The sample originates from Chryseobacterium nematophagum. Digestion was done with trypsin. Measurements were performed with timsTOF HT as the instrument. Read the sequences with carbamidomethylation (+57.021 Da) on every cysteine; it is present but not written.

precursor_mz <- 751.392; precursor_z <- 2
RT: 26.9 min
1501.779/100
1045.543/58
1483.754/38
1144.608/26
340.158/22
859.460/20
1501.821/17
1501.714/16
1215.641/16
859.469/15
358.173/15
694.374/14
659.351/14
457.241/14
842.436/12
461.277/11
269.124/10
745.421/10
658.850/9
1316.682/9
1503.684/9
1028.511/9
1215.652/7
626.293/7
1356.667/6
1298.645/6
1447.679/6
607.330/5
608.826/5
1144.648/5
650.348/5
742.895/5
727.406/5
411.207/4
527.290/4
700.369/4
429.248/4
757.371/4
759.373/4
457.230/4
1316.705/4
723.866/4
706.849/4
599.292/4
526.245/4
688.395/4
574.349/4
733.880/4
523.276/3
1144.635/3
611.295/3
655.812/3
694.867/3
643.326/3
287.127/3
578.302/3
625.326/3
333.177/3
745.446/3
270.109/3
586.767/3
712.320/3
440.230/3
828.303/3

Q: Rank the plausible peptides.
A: NATAVWNGNIKEGK
Match confidence: 0.99

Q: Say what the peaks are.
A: 1501.78: precursor, 1045.54: y9, 1144.61: y10, 340.16: b4-H2O, 859.46: y8, 358.17: b4, 694.37: y13 2+, 659.35: y12 2+ iso1, 457.24: b5, 842.44: y8-NH3, 461.28: y4, 269.12: b3-H2O, 745.42: y7, 658.85: y12 2+, 1028.51: y9-NH3, 1215.65: y11, 626.29: b6-NH3, 1298.65: b12, 650.35: y12-NH3 2+, 727.41: y7-H2O, 429.25: a5, 757.37: b7, 1316.71: y12, 688.40: y6, 574.35: y5, 523.28: y9 2+, 643.33: b6, 333.18: y3, 270.11: b3-NH3

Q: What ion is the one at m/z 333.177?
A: m/z 333.177 represents y3, namely the last 3 residues (EGK), charge 1+.